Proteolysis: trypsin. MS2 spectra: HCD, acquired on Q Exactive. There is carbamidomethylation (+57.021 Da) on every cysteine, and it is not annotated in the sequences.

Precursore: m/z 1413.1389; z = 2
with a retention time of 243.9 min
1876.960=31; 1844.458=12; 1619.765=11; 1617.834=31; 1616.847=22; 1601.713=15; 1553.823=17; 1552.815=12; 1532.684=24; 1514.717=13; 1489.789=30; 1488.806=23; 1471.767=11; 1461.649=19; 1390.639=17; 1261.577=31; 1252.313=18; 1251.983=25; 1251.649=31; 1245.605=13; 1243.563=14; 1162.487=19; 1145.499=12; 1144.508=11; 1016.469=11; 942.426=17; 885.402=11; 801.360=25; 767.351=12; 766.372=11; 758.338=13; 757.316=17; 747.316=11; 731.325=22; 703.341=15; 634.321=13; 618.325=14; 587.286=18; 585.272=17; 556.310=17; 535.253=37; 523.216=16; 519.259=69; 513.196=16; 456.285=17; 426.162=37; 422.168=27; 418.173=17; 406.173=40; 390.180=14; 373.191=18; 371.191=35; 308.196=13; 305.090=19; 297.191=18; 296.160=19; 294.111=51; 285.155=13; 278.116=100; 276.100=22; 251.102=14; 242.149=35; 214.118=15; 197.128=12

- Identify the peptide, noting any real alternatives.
  NVATGLM(ox)SADDAVEAASYFDYVIGAMQ
Assignment confidence: very high, 99%
Also possible: none in contention

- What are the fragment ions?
  b2 (214.118), internal IGA (242.149), y2 (278.116), b3 (285.155), internal AVEA (371.191), internal IGAM (373.191), y4 (406.173), internal YFD (426.162), internal SYFD (513.196), y5 (519.259), b6 (556.310), y6 (618.325), b7 (703.341), b13-H2O (1243.563), b13 (1261.577), b15 (1461.649), b16 (1532.684), b17-H2O (1601.713)